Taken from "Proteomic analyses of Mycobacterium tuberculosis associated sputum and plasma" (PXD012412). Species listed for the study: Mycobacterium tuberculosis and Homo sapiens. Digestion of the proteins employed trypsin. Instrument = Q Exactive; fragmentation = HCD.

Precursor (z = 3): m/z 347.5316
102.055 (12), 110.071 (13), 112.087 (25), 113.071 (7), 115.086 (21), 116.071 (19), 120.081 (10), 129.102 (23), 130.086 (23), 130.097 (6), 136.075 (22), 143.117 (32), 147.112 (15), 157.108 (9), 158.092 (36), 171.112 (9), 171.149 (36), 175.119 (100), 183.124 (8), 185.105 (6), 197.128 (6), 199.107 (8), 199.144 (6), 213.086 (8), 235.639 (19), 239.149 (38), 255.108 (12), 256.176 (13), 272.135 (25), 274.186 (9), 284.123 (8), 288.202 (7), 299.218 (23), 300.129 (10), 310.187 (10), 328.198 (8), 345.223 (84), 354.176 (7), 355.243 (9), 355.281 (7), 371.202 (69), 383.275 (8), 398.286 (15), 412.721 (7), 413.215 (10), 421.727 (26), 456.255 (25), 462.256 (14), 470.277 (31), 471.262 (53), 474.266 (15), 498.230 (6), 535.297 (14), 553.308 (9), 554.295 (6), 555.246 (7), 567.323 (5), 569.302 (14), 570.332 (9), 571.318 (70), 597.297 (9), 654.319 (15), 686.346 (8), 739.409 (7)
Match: LRAEPEGLR (70%); LRAEEPGLR (5%); anything else (25%)
These differ by one swap of neighbours.
Neutral mass: 1039.573 Da
Fragment annotation, assuming the first: 175.12 y1 | 288.20 y2 | 345.22 y3 | 474.27 y4 | 571.32 y5 | 235.64 b4^2+ | 567.32 b5 | 157.11 y1-H2O | 158.09 y1-NH3 | 328.20 y3-NH3 | 456.26 y4-H2O | 553.31 y5-H2O | 554.30 y5-NH3 | 284.12 int PEG | 102.06 E immonium | 112.09 R-NH3 immonium